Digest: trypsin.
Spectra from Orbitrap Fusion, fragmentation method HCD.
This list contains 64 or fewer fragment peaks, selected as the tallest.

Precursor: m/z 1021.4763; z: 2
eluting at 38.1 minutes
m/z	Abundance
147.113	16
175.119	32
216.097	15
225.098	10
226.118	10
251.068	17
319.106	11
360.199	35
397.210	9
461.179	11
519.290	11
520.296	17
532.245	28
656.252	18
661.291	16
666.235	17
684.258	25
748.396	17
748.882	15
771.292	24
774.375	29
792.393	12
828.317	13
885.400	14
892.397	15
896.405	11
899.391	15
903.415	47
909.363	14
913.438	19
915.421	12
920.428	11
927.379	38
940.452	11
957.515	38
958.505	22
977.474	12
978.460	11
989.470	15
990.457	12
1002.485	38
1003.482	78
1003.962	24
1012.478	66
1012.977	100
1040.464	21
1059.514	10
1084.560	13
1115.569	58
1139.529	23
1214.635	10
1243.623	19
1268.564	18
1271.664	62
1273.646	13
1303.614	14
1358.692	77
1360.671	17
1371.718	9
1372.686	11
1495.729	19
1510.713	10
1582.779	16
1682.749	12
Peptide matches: {"SENESHSGVLVELEGDNAR": 0.99}
Theoretical neutral mass: 2040.9348 Da
Mass error: +1.6 ppm
Intensity explained: 59%
Bonds covered: 13 of 18
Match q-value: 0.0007
Matched peaks:
m/z 175.12: y1
m/z 360.20: y3
m/z 532.25: y5
m/z 661.29: y6
m/z 774.38: y7
m/z 903.42: y8
m/z 1002.49: y9
m/z 1115.57: y10
m/z 1214.64: y11
m/z 1271.66: y12
m/z 1358.69: y13
m/z 1582.78: y15
m/z 913.44: y17++
m/z 684.26: b6
m/z 771.29: b7
m/z 828.32: b8
m/z 927.38: b9
m/z 1040.46: b10
m/z 1139.53: b11
m/z 1268.56: b12
m/z 1510.71: b14
m/z 1682.75: b16
m/z 885.40: y8-H2O
m/z 909.36: b9-H2O
m/z 899.39: a9
m/z 1012.48: prec-H2O++
m/z 225.10: internal SH
m/z 1012.98: prec-H2O++ M+1